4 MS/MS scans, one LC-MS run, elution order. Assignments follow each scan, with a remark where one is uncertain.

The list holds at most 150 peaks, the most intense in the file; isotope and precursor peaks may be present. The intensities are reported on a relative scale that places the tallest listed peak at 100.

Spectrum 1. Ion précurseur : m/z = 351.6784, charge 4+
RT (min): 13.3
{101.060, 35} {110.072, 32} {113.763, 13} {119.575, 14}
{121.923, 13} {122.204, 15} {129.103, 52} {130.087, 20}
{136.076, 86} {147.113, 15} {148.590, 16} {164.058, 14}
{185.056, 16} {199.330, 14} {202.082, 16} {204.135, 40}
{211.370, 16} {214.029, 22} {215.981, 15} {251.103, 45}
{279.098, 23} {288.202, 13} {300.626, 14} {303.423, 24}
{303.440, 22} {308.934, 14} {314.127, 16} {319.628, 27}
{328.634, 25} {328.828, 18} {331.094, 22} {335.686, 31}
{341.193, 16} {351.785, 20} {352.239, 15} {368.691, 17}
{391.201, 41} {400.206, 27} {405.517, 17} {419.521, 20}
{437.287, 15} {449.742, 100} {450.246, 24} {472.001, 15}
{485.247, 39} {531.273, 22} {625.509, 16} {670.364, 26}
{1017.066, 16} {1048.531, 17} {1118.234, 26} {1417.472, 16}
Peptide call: INDYVEK(+57.02)GSHGK [0.75]
Measured neutral mass: 1402.684 Da
Peak labels:
110.072 → immonium H
129.103 → y1-18
130.087 → y1-17
136.076 → immonium Y
147.113 → y1
204.135 → y2
251.103 → internal-DY-28
279.098 → internal-DY
335.686 → y6(2+)
341.193 → y3
391.201 → y7-18(2+)
400.206 → y7(2+)
449.742 → y8(2+)
450.246 → y8(2+)+i
485.247 → y5
531.273 → y9(2+)
670.364 → y6

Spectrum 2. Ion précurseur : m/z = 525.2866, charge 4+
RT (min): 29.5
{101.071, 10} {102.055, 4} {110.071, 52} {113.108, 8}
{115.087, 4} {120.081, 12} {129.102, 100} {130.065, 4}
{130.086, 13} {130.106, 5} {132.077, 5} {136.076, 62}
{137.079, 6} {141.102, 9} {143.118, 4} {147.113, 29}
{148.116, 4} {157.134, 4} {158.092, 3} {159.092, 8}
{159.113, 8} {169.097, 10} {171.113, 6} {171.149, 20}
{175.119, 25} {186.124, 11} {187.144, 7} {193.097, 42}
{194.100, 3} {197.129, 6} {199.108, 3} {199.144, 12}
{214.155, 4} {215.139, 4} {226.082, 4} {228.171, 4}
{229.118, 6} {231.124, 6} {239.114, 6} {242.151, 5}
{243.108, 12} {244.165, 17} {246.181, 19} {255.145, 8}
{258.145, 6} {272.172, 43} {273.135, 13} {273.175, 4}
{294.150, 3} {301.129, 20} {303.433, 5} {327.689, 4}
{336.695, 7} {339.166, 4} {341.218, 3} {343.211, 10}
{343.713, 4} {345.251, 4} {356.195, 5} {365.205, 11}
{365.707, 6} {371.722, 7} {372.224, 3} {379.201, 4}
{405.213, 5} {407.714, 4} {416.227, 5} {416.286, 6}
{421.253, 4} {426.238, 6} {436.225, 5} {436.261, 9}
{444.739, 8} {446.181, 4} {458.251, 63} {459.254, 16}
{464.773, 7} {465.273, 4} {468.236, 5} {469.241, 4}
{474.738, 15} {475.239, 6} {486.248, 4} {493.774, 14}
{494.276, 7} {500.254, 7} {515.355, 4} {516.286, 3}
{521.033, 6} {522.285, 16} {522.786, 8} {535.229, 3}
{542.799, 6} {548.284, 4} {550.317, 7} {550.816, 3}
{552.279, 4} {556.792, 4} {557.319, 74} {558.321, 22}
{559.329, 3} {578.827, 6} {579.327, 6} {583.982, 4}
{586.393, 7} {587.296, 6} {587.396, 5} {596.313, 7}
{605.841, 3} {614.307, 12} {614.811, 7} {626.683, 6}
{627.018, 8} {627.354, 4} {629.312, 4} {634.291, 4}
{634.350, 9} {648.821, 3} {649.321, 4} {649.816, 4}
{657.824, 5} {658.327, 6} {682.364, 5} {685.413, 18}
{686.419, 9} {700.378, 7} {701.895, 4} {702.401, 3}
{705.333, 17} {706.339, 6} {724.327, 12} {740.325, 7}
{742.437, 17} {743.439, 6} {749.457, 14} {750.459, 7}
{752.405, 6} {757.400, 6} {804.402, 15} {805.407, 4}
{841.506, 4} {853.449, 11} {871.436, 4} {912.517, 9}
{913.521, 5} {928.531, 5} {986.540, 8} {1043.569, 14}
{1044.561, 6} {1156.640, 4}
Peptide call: GYKHTLNQIDSVK(+57.02)VWPR [0.45]
Measured neutral mass: 2097.117 Da
Peak labels:
101.071 → immonium Q
110.071 → immonium H
136.076 → immonium Y
137.079 → immonium Y+i
158.092 → y1-17
159.092 → immonium W
175.119 → y1
187.144 → internal-TL-28
193.097 → a2
194.100 → a2+i
197.129 → internal-TL-18
214.155 → internal-QI-28
215.139 → internal-TL
229.118 → internal-ID
239.114 → internal-HT
242.151 → internal-QI
243.108 → internal-NQ
255.145 → y2-17
272.172 → y2
273.175 → y2+i
294.150 → b5(2+)
356.195 → internal-LNQ
371.722 → y5(2+)
372.224 → internal-SVK(+57.02)
407.714 → b7(2+)
421.253 → y6(2+)
458.251 → y3
459.254 → y3+i
464.773 → y7(2+)
465.273 → y7(2+)+i
468.236 → b4-18
486.248 → b4
521.033 → prec-17(4+)
522.285 → y8(2+)
522.786 → y8(2+)+i
557.319 → y4
558.321 → y4+i
559.329 → y4+2i
578.827 → y9(2+)
579.327 → y9(2+)+i
583.982 → y14(3+)
587.296 → b5
626.683 → y15(3+)
627.018 → y15(3+)+i
627.354 → y15(3+)+2i
629.312 → b11(2+)
634.350 → y10-17(2+)
682.364 → b6-18
700.378 → b6
742.437 → y5
743.439 → y5+i
841.506 → y6
928.531 → y7
1043.569 → y8
1156.640 → y9

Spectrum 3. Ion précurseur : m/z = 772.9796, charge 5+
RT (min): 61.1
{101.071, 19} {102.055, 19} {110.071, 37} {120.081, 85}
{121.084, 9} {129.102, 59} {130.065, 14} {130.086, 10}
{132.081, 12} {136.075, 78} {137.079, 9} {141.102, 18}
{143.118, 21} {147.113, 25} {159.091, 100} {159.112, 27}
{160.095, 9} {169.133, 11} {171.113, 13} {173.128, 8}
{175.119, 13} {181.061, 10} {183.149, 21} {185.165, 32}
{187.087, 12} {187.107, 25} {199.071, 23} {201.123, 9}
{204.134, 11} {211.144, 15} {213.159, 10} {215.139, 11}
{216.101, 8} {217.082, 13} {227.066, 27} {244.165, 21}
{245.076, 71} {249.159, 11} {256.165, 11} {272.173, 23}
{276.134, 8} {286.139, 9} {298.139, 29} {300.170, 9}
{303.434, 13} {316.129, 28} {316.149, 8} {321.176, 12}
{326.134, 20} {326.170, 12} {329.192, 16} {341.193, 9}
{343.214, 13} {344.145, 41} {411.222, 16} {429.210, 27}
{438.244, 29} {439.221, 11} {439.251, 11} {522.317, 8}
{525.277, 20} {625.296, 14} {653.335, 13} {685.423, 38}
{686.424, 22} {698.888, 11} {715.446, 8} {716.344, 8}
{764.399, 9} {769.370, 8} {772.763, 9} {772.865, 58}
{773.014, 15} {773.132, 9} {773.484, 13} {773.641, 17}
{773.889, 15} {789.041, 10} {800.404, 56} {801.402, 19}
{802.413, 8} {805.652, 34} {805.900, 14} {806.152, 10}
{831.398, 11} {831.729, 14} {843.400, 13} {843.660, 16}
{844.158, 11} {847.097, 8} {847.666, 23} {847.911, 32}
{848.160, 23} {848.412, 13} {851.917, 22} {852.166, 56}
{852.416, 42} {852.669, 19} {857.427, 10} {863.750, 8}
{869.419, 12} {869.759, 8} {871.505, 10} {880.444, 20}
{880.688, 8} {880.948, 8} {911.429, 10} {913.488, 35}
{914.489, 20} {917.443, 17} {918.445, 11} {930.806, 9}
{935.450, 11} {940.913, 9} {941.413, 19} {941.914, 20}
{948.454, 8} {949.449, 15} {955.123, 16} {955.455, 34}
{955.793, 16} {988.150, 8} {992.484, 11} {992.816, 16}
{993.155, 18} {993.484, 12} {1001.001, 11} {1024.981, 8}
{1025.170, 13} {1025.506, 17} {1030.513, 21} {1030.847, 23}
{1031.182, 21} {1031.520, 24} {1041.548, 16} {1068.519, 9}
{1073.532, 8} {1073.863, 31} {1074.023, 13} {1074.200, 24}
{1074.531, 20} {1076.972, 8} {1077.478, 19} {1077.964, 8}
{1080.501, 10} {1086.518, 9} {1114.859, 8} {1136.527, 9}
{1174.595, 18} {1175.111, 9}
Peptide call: EDVIWELLNHAQEHFGK(+57.02)DKPDNFQLFQSPHGK [0.10] / EDVIWELLNHAQEHFGKDK(+57.02)PDNFQLFQSPHGK [0.10]
The peaks do not settle the modification site.
Measured neutral mass: 3859.862 Da
Peak labels, taking the likeliest candidate:
101.071 → immonium Q
102.055 → a1
110.071 → immonium H
120.081 → immonium F
121.084 → immonium F+i
129.102 → y1-18
130.086 → y1-17
147.113 → y1
159.091 → immonium W
160.095 → immonium W+i
187.107 → y2-17
204.134 → y2
217.082 → a2
227.066 → b2-18
245.076 → b2
316.149 → a3
326.134 → b3-18
341.193 → y3
344.145 → b3
429.210 → internal-IWE
438.244 → y4
439.221 → b4-18
439.251 → y4+i
525.277 → y5
625.296 → b5-18
653.335 → y6
716.344 → b12-17(2+)
800.404 → y7
801.402 → y7+i
913.488 → y8
914.489 → y8+i
955.123 → y24(3+)
955.455 → y24(3+)+i
955.793 → y24(3+)+2i
1030.513 → y26(3+)
1030.847 → y26(3+)+i
1031.182 → y26(3+)+2i
1031.520 → y26(3+)+3i
1041.548 → y9
1073.532 → y27(3+)

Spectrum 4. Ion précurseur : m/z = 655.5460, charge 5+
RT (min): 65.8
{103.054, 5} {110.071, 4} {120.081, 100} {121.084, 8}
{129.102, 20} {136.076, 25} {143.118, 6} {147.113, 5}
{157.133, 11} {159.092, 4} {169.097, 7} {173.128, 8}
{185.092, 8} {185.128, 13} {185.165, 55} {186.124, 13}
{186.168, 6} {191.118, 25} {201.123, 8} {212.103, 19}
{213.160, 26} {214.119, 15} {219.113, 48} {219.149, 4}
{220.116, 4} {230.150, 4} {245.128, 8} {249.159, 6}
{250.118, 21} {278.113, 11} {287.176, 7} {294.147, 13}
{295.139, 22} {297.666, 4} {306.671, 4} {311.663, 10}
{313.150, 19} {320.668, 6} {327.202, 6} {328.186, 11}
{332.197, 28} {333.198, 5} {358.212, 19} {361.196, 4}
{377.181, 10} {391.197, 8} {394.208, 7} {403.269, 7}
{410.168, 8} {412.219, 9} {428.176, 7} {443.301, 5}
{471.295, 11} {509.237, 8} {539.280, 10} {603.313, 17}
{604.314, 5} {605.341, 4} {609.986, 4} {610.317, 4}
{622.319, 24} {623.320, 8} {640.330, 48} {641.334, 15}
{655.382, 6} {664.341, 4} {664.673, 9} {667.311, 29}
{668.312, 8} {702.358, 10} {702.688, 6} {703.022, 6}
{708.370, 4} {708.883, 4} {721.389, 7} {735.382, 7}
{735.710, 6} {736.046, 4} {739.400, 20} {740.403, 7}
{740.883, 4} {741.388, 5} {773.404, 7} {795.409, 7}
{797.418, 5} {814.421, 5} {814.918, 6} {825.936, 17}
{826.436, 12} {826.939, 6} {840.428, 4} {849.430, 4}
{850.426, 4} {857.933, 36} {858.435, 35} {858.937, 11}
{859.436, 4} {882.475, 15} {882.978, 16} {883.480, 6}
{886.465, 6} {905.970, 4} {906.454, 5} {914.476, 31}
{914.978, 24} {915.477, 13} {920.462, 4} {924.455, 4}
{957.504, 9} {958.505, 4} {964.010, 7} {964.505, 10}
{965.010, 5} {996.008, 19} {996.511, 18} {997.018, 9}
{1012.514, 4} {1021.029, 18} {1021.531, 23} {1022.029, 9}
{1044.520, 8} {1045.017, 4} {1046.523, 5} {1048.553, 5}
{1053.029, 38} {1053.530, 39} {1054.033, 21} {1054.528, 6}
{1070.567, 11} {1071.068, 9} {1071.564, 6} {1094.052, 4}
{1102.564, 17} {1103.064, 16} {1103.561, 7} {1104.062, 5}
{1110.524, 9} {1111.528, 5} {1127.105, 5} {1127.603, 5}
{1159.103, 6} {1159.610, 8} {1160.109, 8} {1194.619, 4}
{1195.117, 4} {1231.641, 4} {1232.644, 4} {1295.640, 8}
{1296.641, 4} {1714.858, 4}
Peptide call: VLDPNTVFALVNYISFK(+57.02)GKWEKPFEM(+15.99)K [0.60] / VLDPNTVFALVNYISFKGK(+57.02)WEKPFEM(+15.99)K [0.15]
The peaks do not settle the modification site.
Measured neutral mass: 3272.694 Da
Peak labels, taking the likeliest candidate:
120.081 → immonium F
121.084 → immonium F+i
129.102 → y1-18
136.076 → immonium Y
147.113 → y1
157.133 → internal-AL-28
159.092 → immonium W
173.128 → internal-TV-28
185.128 → internal-AL
185.165 → a2
186.124 → internal-GK
186.168 → a2+i
191.118 → internal-FA-28
201.123 → internal-TV
212.103 → internal-PN
213.160 → b2
214.119 → internal-VN
219.113 → internal-FA
220.116 → internal-FA+i
230.150 → y2-64
245.128 → internal-PF
250.118 → internal-NY-28
278.113 → internal-NY
294.147 → y2
295.139 → internal-PNT-18
313.150 → internal-PNT
327.202 → internal-LVN
328.186 → b3
332.197 → internal-FAL
333.198 → internal-FAL+i
377.181 → internal-VNY
391.197 → internal-NYI
412.219 → internal-PNTV
428.176 → internal-DPNT
539.280 → b5
603.313 → y5-64
604.314 → y5-64+i
609.986 → y14(3+)
610.317 → y14(3+)+i
622.319 → b6-18
623.320 → b6-18+i
640.330 → b6
641.334 → b6+i
664.341 → y15(3+)
664.673 → y15(3+)+i
667.311 → y5
668.312 → y5+i
702.358 → y16(3+)
702.688 → y16(3+)+i
703.022 → y16(3+)+2i
708.883 → y11-64(2+)
721.389 → b7-18
735.382 → y17(3+)
735.710 → y17(3+)+i
736.046 → y17(3+)+2i
739.400 → b7
740.403 → b7+i
740.883 → y11(2+)
741.388 → y11(2+)+i
795.409 → y6
814.421 → y12(2+)
814.918 → y12(2+)+i
825.936 → y13-64(2+)
826.436 → y13-64(2+)+i
826.939 → y13-64(2+)+2i
849.430 → y13-17(2+)
857.933 → y13(2+)
858.435 → y13(2+)+i
858.937 → y13(2+)+2i
859.436 → y13(2+)+3i
882.475 → y14-64(2+)
882.978 → y14-64(2+)+i
883.480 → y14-64(2+)+2i
886.465 → b8
905.970 → y14-17(2+)
914.476 → y14(2+)
914.978 → y14(2+)+i
915.477 → y14(2+)+2i
924.455 → y7
957.504 → b9
958.505 → b9+i
964.010 → y15-64(2+)
964.505 → y15-64(2+)+i
965.010 → y15-64(2+)+2i
996.008 → y15(2+)
996.511 → y15(2+)+i
997.018 → y15(2+)+2i
1021.029 → y16-64(2+)
1021.531 → y16-64(2+)+i
1022.029 → y16-64(2+)+2i
1044.520 → y16-17(2+)
1045.017 → y16-17(2+)+i
1046.523 → y8-64
1053.029 → y16(2+)
1053.530 → y16(2+)+i
1054.033 → y16(2+)+2i
1054.528 → y16(2+)+3i
1070.567 → y17-64(2+)
1071.068 → y17-64(2+)+i
1071.564 → y17-64(2+)+2i
1094.052 → y17-17(2+)
1102.564 → y17(2+)
1103.064 → y17(2+)+i
1103.561 → y17(2+)+2i
1104.062 → y17(2+)+3i
1110.524 → y8
1111.528 → y8+i
1127.105 → y18-64(2+)
1127.603 → y18-64(2+)+i
1159.103 → y18(2+)
1159.610 → y18(2+)+i
1160.109 → y18(2+)+2i
1194.619 → y19(2+)
1195.117 → y19(2+)+i
1231.641 → b21-17(2+)
1295.640 → y10
1296.641 → y10+i
1714.858 → y13

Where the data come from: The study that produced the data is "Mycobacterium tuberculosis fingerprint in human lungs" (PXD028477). Species in the dataset: Homo sapiens and Mycobacterium tuberculosis H37Rv. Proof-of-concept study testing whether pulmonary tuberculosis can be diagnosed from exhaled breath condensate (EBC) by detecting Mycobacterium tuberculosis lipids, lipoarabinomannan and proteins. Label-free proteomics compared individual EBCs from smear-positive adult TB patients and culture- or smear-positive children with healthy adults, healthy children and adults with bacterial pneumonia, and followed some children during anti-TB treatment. Sample details: material: exhaled breath condensate; extract: total protein, trypsin digest. The proteins underwent trypsin digestion. The mass spectrometer was Q Exactive HF-X.